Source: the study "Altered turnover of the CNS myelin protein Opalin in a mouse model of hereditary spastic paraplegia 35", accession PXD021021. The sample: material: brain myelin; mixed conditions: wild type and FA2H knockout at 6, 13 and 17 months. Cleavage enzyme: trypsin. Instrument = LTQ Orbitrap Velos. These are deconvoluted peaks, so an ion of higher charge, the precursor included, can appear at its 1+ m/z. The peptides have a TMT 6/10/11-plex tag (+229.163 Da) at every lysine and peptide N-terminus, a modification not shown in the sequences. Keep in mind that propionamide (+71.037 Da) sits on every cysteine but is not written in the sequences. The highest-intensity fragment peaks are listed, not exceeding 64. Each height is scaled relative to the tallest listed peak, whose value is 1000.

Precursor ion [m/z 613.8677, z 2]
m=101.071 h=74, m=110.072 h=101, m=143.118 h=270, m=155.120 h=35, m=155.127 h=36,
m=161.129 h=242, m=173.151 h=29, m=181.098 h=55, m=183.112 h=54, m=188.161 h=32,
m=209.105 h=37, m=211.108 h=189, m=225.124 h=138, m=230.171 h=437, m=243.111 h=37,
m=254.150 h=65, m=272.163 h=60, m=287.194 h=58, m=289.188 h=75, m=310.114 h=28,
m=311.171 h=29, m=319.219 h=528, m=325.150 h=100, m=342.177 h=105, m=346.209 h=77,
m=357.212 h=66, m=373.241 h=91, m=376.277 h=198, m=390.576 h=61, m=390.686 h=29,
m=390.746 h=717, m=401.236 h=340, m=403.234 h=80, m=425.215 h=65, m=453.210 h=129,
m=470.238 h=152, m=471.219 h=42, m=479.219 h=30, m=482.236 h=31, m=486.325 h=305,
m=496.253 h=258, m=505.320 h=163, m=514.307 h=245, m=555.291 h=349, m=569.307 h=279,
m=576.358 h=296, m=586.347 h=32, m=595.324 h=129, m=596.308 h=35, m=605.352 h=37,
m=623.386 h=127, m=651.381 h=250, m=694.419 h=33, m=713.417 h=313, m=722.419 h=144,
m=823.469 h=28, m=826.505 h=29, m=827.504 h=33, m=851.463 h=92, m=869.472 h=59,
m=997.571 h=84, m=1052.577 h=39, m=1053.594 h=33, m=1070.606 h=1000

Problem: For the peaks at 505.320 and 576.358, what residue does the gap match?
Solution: Difference 71.038, in line with alanine (A) (residue mass 71.037).

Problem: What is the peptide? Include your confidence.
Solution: GNIHAEK [confident, 99%]

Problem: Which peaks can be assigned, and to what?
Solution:
y1 376.277
y2 505.320
y3 576.358
y4 713.417
y4(2+) 357.212
y5 826.505
b1 287.194
b2 401.236
b4 651.381
b5 722.419
b6 851.463
a2 373.241
a3 486.325
a4 623.386
a5 694.419
a6 823.469
p-NH3(2+) 605.352
imm H 110.072
cleaved tag 230.171

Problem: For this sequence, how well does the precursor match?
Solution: m/z calculated: 613.8665. Resulting error: +1.9 ppm.

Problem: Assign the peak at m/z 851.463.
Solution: The ion b6 accounts for m/z 851.463: the first 6 residues (GNIHAE), charge 1+.

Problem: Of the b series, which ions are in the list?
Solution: b1, b2, b4, b5 and b6.